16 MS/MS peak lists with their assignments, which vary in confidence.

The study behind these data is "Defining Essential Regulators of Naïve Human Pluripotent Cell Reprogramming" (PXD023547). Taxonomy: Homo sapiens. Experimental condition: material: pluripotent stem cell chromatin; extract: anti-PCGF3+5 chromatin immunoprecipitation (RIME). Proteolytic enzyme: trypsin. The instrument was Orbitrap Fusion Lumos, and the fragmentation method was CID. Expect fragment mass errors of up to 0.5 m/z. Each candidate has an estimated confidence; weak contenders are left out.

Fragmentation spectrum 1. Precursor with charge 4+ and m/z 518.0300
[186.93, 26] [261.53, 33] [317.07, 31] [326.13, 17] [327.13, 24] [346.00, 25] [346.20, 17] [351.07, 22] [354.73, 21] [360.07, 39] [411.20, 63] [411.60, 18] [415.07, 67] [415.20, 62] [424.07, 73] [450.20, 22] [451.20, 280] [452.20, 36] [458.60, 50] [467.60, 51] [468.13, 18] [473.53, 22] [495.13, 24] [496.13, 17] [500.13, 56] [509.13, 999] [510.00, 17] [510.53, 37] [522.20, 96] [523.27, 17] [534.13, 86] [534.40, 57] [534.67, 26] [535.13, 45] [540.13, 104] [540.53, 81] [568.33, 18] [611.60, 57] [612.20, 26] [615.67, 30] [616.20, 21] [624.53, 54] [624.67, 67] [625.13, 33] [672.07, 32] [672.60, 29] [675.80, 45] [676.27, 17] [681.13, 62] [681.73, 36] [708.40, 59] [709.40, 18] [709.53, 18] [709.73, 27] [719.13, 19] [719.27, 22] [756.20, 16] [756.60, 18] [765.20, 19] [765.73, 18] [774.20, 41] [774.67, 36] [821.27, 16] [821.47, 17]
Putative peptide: (tmtpro)-DDPSQSTNVLGEAK(tmtpro), probability 99%
Modified residues: a TMTpro tag on the N-terminus and a TMTpro tag on K14; Molecular formula: C75[13C]14H147N19[15N]4O32; Backbone bonds with an ion: 4 of 13; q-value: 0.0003; Observed mass: 2068.091 Da
Fragment ions:
mz,ion
451.20,y(1)
452.20,y(1) isotope
509.13,b(7)-18^2
522.20,y(2)
523.27,y(2) isotope
675.80,y(10)^2
708.40,y(4)
709.40,y(4) isotope

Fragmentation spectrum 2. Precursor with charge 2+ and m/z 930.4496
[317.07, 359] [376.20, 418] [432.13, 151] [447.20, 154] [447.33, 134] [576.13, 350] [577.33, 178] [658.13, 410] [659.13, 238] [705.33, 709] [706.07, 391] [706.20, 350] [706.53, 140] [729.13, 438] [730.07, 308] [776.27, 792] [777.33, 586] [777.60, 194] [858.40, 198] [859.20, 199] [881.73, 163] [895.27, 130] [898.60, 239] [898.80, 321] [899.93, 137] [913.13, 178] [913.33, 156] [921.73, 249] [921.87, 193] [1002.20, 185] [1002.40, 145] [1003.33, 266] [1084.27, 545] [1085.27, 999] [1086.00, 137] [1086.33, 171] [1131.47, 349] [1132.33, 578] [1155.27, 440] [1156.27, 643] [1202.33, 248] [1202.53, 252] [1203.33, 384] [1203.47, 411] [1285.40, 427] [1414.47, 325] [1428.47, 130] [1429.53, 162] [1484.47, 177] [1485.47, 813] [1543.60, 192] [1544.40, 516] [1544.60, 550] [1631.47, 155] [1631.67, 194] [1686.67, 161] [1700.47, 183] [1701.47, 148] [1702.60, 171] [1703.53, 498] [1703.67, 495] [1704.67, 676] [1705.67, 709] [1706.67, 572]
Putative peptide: (tmtpro)-AAEEAPEEAPEDAAR, probability 99%
Modified residues: a TMTpro tag on the N-terminus; Molecular formula: C71[13C]7H123N19[15N]2O31; Backbone bonds with an ion: 10 of 14; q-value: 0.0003; Observed mass: 1858.885 Da
Fragment ions:
mz,ion
317.07,y(3)
376.20,b(1)
432.13,y(4)
447.20,b(2)
576.13,b(3)
658.13,y(6)
705.33,b(4)
729.13,y(7)
776.27,b(5)
858.40,y(8)
1002.20,b(7)
1084.27,y(10)
1131.47,b(8)
1155.27,y(11)
1202.53,b(9)
1428.47,b(11)
1484.47,y(14)
1543.60,b(12)

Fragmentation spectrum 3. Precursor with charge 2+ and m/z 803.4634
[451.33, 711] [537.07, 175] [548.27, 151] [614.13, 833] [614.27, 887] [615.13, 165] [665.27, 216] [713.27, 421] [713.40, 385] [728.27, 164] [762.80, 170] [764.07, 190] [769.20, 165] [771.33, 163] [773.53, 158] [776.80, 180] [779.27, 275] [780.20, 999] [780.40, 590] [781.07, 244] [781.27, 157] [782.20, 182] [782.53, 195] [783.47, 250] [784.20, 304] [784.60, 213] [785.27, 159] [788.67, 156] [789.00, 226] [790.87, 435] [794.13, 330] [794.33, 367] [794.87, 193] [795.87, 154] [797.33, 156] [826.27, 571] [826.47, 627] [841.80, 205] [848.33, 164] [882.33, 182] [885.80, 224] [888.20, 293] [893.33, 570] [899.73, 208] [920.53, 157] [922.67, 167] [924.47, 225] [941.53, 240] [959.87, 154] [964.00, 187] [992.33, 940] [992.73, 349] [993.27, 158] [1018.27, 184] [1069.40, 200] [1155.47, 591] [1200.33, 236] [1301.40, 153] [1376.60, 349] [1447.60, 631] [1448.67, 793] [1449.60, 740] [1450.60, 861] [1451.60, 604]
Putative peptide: (tmtpro)-TMQDIVYK(tmtpro), probability 99%
Modified residues: a TMTpro tag on the N-terminus and a TMTpro tag on K8; Molecular formula: C60[13C]14H122N12[15N]4O20S; Backbone bonds with an ion: 7 of 7; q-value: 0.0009; Observed mass: 1604.912 Da
Fragment ions:
mz,ion
451.33,y(1)
537.07,b(2)
614.27,y(2)
615.13,y(2) isotope
665.27,b(3)
713.27,y(3)
780.20,b(4)
794.33,p-18^2
826.47,y(4)
893.33,b(5)
924.47,y(5)-17
941.53,y(5)
992.33,b(6)
1069.40,y(6)
1155.47,b(7)
1200.33,y(7)

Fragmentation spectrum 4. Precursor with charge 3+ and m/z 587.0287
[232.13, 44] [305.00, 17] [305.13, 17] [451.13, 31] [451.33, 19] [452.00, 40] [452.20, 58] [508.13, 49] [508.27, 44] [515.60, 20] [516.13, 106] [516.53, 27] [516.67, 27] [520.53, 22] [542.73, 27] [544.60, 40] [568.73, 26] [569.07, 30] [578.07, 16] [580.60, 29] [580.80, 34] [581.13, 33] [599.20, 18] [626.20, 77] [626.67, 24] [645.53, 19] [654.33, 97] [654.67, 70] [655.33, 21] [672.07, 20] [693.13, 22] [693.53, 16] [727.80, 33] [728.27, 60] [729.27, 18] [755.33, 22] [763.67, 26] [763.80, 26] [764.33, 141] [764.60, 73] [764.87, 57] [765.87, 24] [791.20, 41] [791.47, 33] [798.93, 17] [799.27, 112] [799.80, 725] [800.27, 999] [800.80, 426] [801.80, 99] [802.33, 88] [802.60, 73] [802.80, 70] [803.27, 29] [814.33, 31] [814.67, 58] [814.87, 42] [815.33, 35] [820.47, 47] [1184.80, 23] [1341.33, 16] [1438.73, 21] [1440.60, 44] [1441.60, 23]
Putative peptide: (tmtpro)-FFK(tmtpro)GYGK(tmtpro), probability 90%
Modified residues: a TMTpro tag on the N-terminus, a TMTpro tag on K3 and a TMTpro tag on K7; Molecular formula: C67[13C]21H134N12[15N]6O18; Backbone bonds with an ion: 5 of 6; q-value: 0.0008; Observed mass: 1758.064 Da
Fragment ions:
mz,ion
451.13,y(1)
452.20,b(1)
508.13,y(2)
516.13,b(3)^2
580.80,y(5)^2
599.20,b(2)
626.20,b(5)^2
654.33,y(6)^2 or y(3)-17
728.27,y(4)
729.27,y(4) isotope

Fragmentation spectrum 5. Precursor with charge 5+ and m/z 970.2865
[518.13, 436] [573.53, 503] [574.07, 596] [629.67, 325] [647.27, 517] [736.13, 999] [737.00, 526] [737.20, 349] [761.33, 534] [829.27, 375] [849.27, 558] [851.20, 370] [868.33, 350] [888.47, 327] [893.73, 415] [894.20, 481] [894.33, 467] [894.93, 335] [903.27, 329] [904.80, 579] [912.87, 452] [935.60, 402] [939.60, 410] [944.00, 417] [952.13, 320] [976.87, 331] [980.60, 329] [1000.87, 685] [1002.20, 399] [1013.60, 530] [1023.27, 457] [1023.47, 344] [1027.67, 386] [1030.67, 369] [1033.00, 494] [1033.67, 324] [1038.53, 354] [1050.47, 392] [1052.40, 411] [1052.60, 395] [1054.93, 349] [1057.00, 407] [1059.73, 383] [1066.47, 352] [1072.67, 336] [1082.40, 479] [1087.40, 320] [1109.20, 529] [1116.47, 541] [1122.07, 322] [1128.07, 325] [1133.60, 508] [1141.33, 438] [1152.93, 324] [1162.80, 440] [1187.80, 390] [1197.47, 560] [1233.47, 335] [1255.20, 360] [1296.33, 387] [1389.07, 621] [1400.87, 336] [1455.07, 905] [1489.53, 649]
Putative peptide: (tmtpro)-LDNLQQEIDFLTALYQAELSQM(ox)QTQISETNVILSMDNNR, probability 60%
Observed mass: 4846.396 Da
Fragment ions:
mz,ion
518.13,y(4)
647.27,b(3)
736.13,y(6)
737.00,y(6) isotope
849.27,y(7)
888.47,b(5)

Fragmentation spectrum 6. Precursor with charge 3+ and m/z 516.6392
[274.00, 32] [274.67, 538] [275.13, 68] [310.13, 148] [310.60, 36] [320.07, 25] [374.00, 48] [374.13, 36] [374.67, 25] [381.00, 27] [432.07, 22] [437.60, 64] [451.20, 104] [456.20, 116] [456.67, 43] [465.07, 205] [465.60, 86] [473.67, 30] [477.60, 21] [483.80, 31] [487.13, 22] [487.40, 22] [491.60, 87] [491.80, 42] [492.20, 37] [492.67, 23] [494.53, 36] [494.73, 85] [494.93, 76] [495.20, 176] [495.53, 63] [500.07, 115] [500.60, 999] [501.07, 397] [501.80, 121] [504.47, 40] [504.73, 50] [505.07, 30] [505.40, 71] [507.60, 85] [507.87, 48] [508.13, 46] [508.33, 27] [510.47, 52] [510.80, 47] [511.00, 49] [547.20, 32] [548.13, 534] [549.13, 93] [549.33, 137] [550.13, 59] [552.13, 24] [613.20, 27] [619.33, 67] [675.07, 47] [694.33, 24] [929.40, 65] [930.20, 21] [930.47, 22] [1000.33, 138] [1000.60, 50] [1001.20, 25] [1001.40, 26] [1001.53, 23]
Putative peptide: (tmtpro)-SPSQPQAPK(tmtpro), probability 95%
Modified residues: a TMTpro tag on the N-terminus and a TMTpro tag on K9; Molecular formula: C56[13C]14H116N14[15N]4O20; Backbone bonds with an ion: 4 of 8; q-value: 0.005; Observed mass: 1546.896 Da
Fragment ions:
mz,ion
274.67,y(2)^2
310.13,y(3)^2
374.13,y(4)^2
451.20,y(1)
456.20,b(6)-18^2
465.07,b(6)^2
491.60,b(7)-18^2
500.60,b(7)^2
548.13,y(2)
549.13,y(2) isotope
619.33,y(3)
929.40,b(6)
1000.33,b(7)

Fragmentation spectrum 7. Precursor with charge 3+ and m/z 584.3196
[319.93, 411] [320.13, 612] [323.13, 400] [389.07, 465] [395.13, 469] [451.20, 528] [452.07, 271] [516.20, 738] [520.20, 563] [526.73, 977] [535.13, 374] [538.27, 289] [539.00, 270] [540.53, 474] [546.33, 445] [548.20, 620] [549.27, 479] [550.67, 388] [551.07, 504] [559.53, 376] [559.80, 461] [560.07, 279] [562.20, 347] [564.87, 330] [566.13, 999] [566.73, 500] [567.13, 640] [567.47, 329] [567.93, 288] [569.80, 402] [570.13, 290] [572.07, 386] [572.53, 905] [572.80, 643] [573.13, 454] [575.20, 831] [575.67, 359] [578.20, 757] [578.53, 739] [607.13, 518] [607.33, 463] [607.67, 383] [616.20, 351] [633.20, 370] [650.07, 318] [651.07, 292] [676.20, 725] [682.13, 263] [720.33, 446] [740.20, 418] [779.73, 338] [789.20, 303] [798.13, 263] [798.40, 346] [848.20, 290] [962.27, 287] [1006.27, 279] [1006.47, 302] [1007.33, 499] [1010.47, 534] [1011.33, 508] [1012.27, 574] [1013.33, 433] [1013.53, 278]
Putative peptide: (tmtpro)-EAGNINQSLMTLR, probability 99%
Modified residues: a TMTpro tag on the N-terminus; Molecular formula: C67[13C]7H128N20[15N]2O24S; Backbone bonds with an ion: 8 of 12; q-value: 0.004; Observed mass: 1749.937 Da
Fragment ions:
mz,ion
389.07,y(3)
516.20,b(7)^2
520.20,y(4)
538.27,y(9)^2
559.80,b(8)^2
562.20,b(3)
578.20,p-18^3
616.20,b(9)^2
633.20,y(5)
676.20,b(4)
682.13,b(10)^2
720.33,y(6)
789.20,b(5) or b(12)^2
848.20,y(7)
962.27,y(8)
1013.53,b(7)-18

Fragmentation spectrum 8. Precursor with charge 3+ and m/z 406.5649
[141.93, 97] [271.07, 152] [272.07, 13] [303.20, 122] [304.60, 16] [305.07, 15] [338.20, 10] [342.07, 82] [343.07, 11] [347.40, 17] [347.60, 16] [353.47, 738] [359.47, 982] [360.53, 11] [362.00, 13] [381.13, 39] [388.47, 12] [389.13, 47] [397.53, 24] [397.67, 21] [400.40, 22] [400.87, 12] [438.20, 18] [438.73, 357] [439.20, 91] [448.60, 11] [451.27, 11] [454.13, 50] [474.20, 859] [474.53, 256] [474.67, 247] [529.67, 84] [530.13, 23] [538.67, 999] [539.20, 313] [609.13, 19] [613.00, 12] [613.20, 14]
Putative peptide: (ac)-VEADRPGK(tmtpro), probability 99%
Modified residues: acetylation on the N-terminus and a TMTpro tag on K8; Molecular formula: C46[13C]7H89N13[15N]2O17; Backbone bonds with an ion: 5 of 7; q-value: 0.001; Observed mass: 1216.673 Da
Fragment ions:
mz,ion
141.93,b(1)
271.07,b(2)
303.20,y(3)^2
342.07,b(3)
359.47,y(7)^3
381.13,y(4)^2
438.73,y(5)^2
474.20,y(6)^2
529.67,y(7)-18^2
538.67,y(7)^2

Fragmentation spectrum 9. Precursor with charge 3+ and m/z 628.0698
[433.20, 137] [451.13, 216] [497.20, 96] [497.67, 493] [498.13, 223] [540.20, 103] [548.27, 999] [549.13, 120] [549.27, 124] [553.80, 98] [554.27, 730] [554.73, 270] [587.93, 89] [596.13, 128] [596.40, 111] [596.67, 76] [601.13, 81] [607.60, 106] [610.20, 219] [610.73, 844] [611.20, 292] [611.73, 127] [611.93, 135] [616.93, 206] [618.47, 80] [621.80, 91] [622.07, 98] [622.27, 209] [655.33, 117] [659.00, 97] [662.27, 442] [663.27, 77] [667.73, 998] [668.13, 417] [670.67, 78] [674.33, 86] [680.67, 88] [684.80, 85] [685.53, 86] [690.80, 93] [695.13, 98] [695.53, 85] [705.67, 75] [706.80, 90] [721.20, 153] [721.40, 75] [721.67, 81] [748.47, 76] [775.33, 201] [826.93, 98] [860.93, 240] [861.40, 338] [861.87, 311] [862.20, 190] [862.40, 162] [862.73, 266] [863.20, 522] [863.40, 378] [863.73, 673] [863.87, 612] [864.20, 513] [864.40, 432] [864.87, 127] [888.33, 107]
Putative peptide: (tmtpro)-K(tmtpro)GAEIINPK(tmtpro), probability 99%
Modified residues: a TMTpro tag on the N-terminus, a TMTpro tag on K1 and a TMTpro tag on K9; Molecular formula: C67[13C]21H151N15[15N]6O22; Backbone bonds with an ion: 5 of 8; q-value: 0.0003; Observed mass: 1881.188 Da
Fragment ions:
mz,ion
433.20,y(1)-18 or b(3)^2
451.13,y(1)
497.67,b(4)^2
548.27,y(2)
549.13,y(2) isotope
554.27,b(5)^2
610.73,b(6)^2
662.27,y(3)
663.27,y(3) isotope
667.73,b(7)^2
775.33,y(4)
888.33,y(5)

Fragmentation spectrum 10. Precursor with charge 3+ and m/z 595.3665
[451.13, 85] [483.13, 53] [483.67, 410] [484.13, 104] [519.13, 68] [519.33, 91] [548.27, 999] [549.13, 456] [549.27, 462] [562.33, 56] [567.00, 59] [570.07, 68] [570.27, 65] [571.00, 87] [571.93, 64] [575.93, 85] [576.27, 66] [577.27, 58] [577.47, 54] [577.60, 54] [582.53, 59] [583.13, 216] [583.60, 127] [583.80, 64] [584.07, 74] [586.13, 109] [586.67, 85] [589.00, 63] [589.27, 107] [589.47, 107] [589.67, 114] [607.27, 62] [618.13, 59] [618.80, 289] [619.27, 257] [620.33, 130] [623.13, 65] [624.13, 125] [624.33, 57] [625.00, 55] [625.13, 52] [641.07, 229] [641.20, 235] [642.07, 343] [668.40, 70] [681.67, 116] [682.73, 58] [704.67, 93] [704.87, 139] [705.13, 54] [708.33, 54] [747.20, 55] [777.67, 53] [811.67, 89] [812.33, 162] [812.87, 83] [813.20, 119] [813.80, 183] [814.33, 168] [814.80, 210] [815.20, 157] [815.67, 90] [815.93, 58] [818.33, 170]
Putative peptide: (tmtpro)-ADGAK(tmtpro)ANPK(tmtpro), probability 90%
Modified residues: a TMTpro tag on the N-terminus, a TMTpro tag on K5 and a TMTpro tag on K9; Molecular formula: C60[13C]21H137N15[15N]6O22; Backbone bonds with an ion: 3 of 8; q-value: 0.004; Observed mass: 1783.078 Da
Fragment ions:
mz,ion
451.13,y(1)
548.27,y(2) or b(3)
583.60,y(5)^2
589.47,p-18^3
618.80,y(6)^2 or b(7)^2
704.87,y(8)^2

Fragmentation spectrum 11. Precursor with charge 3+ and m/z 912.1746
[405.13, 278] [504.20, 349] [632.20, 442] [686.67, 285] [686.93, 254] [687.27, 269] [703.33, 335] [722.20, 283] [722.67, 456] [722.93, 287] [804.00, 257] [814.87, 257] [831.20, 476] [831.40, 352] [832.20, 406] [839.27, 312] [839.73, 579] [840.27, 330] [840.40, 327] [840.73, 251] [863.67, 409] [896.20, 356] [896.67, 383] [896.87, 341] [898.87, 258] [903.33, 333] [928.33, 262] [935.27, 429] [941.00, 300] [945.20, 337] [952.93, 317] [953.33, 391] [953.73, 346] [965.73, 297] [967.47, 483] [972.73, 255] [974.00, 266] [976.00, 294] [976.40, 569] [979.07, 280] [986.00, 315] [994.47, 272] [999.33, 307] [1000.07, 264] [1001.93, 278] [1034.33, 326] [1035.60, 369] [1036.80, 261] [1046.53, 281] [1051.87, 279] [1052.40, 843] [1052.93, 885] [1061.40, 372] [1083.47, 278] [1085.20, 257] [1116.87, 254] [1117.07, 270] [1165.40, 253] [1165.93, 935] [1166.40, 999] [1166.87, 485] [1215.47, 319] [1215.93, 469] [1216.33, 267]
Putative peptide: (tmtpro)-NM(ox)LLQNPQLAYALLQAQVVMR, probability 90%
Modified residues: a TMTpro tag on the N-terminus and oxidation on M2; Molecular formula: C115[13C]7H205N31[15N]2O33S2; Backbone bonds with an ion: 13 of 20; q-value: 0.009; Observed mass: 2733.502 Da
Fragment ions:
mz,ion
405.13,y(3)
504.20,y(4)
632.20,y(5)
686.93,b(9)^2
703.33,y(6)
722.67,b(10)^2
804.00,b(11)^2
831.20,y(7)
839.73,b(12)^2
896.20,b(13)^2
952.93,b(14)^2
1034.33,b(6)
1052.40,b(16)^2
1085.20,y(19)^2
1165.93,b(18)^2
1215.47,b(19)^2

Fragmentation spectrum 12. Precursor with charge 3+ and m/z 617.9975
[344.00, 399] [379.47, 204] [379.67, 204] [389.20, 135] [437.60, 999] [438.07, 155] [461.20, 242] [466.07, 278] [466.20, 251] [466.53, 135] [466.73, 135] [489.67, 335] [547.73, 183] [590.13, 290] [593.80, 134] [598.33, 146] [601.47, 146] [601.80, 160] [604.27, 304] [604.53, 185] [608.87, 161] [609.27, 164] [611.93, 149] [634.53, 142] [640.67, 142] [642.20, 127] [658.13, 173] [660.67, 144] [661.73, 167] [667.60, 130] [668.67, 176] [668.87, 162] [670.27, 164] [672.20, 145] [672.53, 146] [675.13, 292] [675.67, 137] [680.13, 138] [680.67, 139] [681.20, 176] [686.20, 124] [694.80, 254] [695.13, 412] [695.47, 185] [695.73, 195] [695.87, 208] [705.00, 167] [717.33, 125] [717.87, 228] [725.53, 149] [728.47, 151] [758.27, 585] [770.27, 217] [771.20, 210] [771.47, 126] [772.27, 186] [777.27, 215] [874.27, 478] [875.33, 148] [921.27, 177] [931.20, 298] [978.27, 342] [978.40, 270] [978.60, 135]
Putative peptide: (tmtpro)-GGGGGPAYGPPPSLHAR, probability 99%
Modified residues: a TMTpro tag on the N-terminus; Molecular formula: C76[13C]7H127N23[15N]2O23; Backbone bonds with an ion: 8 of 16; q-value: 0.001; Observed mass: 1850.971 Da
Fragment ions:
mz,ion
344.00,b(6)^2
389.20,y(7)^2 or y(11)^3
437.60,y(8)^2
461.20,b(8)^2
466.07,y(9)^2
489.67,b(9)^2
547.73,y(10)^2
590.13,b(5)
611.93,p-18^3
680.13,y(6)
717.33,y(15)^2
758.27,b(7)
777.27,y(7)
874.27,y(8)
875.33,y(8) isotope
921.27,b(8)
931.20,y(9)
978.27,b(9)

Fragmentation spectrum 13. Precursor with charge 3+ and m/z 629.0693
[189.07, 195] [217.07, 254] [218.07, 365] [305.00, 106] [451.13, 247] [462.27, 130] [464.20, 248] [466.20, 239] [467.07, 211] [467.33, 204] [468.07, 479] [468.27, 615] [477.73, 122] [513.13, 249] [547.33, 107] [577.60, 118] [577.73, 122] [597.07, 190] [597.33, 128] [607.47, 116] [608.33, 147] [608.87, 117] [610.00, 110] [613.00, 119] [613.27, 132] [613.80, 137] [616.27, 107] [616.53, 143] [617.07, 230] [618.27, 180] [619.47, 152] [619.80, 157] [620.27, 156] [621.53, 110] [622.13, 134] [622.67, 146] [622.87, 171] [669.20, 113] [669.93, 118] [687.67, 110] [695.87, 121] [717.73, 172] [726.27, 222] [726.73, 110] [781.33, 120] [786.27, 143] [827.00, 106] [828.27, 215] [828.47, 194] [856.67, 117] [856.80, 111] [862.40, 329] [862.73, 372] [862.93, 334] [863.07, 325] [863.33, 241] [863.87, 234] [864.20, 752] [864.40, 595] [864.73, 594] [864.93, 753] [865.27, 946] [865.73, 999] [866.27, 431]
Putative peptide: (tmtpro)-ELLAEAK(tmtpro)AK(tmtpro), probability 90%
Modified residues: a TMTpro tag on the N-terminus, a TMTpro tag on K7 and a TMTpro tag on K9; Molecular formula: C67[13C]21H152N14[15N]6O23; Backbone bonds with an ion: 4 of 8; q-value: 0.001; Observed mass: 1884.186 Da
Fragment ions:
mz,ion
451.13,y(1)
466.20,b(6)^2
547.33,b(2)
669.93,y(7)^2
726.73,y(8)^2

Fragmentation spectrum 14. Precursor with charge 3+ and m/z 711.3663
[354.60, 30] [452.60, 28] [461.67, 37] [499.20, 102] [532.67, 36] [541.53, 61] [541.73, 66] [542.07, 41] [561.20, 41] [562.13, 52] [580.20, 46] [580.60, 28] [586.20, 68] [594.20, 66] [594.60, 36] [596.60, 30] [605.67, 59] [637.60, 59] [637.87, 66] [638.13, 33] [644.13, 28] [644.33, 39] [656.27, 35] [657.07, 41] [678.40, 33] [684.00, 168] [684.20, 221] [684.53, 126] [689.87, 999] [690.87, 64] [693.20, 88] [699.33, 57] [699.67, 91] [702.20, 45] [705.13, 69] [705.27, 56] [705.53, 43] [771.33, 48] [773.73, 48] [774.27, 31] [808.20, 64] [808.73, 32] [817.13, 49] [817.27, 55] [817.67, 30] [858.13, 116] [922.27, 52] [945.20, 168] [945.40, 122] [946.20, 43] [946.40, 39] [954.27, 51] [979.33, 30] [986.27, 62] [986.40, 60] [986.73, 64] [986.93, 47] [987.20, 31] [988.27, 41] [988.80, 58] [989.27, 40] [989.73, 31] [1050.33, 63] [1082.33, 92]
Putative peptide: (tmtpro)-AGAGM(ox)ITQHSSNASPINR, probability 99%
Modified residues: a TMTpro tag on the N-terminus and oxidation on M5; Molecular formula: C81[13C]7H147N27[15N]2O30S; Backbone bonds with an ion: 9 of 17; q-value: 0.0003; Observed mass: 2131.077 Da
Fragment ions:
mz,ion
499.20,y(4)
561.20,b(4)
586.20,y(5)
605.67,y(11)^2
657.07,y(6)
771.33,y(7)
858.13,y(8)
945.20,y(9)
1050.33,b(8)
1082.33,y(10)

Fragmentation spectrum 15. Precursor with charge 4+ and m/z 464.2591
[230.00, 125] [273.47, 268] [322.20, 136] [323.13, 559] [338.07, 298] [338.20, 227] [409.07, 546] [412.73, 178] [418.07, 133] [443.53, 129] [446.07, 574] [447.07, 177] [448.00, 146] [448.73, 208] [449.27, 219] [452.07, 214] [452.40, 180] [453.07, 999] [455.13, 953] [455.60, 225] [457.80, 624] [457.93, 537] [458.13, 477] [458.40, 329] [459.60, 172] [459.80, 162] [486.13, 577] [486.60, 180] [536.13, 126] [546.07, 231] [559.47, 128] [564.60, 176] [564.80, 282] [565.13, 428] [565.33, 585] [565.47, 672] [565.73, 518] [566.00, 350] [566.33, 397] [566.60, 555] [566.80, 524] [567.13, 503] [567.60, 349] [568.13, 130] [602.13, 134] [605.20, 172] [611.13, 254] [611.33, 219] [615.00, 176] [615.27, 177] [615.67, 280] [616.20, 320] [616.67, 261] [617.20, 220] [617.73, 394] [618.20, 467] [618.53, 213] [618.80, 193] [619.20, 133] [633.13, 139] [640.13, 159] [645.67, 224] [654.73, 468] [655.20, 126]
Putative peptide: (tmtpro)-K(tmtpro)SFYSSHYAR, probability 98%
Modified residues: a TMTpro tag on the N-terminus and a TMTpro tag on K1; Molecular formula: C73[13C]14H130N18[15N]4O22; Backbone bonds with an ion: 4 of 9; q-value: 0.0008; Observed mass: 1853.007 Da
Fragment ions:
mz,ion
409.07,y(3)
559.47,y(9)^2
611.33,b(5)^2
654.73,b(6)^2

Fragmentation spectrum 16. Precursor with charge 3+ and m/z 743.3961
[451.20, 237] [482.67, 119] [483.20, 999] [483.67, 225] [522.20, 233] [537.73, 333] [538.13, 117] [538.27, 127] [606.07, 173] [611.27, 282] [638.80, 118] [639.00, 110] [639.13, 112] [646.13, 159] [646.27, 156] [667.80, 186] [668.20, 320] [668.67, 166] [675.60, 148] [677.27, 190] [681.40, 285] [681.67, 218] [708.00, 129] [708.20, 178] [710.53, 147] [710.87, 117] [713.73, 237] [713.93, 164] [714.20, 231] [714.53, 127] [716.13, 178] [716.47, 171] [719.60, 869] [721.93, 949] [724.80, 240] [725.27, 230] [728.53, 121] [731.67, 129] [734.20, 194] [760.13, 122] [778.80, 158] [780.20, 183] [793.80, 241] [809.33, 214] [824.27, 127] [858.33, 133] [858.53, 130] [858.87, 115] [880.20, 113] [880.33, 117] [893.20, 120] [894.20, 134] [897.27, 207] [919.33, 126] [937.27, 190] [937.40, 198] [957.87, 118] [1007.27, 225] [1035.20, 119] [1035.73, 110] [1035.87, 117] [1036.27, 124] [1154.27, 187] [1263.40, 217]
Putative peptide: (tmtpro)-LYVGSLHFNITEDM(ox)LR, probability 90%
Modified residues: a TMTpro tag on the N-terminus and oxidation on M14; Molecular formula: C94[13C]7H159N23[15N]2O29S; Backbone bonds with an ion: 5 of 15; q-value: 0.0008; Observed mass: 2227.166 Da
Fragment ions:
mz,ion
537.73,b(7)^2
611.27,b(8)^2
646.13,y(10)^2
668.20,b(9)^2
724.80,b(10)^2
780.20,y(6)
824.27,b(5) or y(14)^2
893.20,y(7)
919.33,b(6)-18
937.40,b(6)
1007.27,y(8)
1154.27,y(9)